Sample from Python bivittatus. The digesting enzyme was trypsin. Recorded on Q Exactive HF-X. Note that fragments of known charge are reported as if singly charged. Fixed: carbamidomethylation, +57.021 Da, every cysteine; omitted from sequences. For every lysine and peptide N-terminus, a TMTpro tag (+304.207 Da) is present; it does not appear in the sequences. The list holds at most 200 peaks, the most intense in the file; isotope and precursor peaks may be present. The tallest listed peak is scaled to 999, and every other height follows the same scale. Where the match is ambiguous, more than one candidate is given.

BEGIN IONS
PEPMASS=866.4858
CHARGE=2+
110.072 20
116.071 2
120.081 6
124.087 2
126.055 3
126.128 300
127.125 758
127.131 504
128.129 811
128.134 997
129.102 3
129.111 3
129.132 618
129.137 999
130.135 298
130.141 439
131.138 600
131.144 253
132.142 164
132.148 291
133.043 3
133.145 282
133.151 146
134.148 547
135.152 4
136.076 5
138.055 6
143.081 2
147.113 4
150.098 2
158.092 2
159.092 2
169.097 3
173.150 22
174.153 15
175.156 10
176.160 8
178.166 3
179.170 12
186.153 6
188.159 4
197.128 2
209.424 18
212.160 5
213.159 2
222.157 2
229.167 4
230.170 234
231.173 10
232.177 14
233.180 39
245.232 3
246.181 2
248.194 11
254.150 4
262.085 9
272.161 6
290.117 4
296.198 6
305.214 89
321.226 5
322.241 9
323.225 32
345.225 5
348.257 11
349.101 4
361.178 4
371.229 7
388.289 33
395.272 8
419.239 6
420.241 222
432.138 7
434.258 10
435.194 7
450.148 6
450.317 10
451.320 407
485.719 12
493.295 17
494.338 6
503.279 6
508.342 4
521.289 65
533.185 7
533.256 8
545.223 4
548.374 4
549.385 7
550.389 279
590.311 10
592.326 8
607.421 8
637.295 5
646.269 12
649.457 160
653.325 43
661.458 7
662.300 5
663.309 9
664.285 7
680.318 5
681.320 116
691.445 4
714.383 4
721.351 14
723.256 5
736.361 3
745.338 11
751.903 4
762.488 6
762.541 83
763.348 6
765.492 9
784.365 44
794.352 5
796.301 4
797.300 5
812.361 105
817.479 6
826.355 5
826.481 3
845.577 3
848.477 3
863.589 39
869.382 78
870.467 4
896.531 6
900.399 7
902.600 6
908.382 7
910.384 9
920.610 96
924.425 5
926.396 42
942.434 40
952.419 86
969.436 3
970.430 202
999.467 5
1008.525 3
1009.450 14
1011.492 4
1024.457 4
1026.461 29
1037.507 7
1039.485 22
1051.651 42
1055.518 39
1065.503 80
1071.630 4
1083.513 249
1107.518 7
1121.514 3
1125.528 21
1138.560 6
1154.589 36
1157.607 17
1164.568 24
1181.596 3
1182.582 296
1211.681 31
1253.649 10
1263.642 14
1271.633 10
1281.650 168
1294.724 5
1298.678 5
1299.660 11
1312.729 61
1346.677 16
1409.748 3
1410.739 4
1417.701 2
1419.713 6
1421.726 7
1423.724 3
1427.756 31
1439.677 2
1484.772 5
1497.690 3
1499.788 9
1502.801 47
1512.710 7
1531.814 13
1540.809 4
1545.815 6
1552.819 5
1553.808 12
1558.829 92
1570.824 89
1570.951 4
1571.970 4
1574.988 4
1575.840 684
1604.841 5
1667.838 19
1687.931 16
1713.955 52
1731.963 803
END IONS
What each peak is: 451.32 is y1, 550.39 is y2, 649.46 is y3, 762.54 is y4, 863.59 is y5, 920.61 is y6, 1051.65 is y7, 1211.68 is y8, 1312.73 is y9, 420.24 is b1, 521.29 is b2, 681.32 is b3, 812.36 is b4, 869.38 is b5, 970.43 is b6, 1083.51 is b7, 1182.58 is b8, 1281.65 is b9, 845.58 is y5-H2O, 902.60 is y6-H2O, 1294.72 is y9-H2O, 503.28 is b2-H2O, 663.31 is b3-H2O, 794.35 is b4-H2O, 952.42 is b6-H2O, 1065.50 is b7-H2O, 1164.57 is b8-H2O, 1263.64 is b9-H2O, 493.30 is a2, 653.33 is a3, 784.37 is a4, 942.43 is a6, 1055.52 is a7, 1154.59 is a8, 1253.65 is a9, 1731.96 is parent, 213.16 is internal LV, 254.15 is internal GTL-H2O, 262.09 is internal TC, 272.16 is internal GTL, 290.12 is internal MGT, 349.10 is internal CMG, 371.23 is internal GTLV, 450.15 is internal TCMG, 133.04 is imm. C(cam), 305.21 is tag ion, 126.13 is tag reporter, 127.13 is tag reporter, 127.13 is tag reporter, 128.13 is tag reporter, 128.13 is tag reporter, 129.13 is tag reporter, 129.14 is tag reporter, 130.14 is tag reporter, 130.14 is tag reporter, 131.14 is tag reporter, 131.14 is tag reporter, 132.14 is tag reporter, 132.15 is tag reporter, 133.15 is tag reporter, 133.15 is tag reporter, 134.15 is tag reporter, 135.15 is tag reporter
Candidate: DTCMGTLVVK (confidence 0.99)
PTMs: only the fixed ones
Calculated monoisotopic mass: 1730.9556 Da
Share of listed intensity explained: 84%
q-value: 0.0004
Protein: Complement C3 (C3, A0A9F2KVZ1)
Residues: 545-554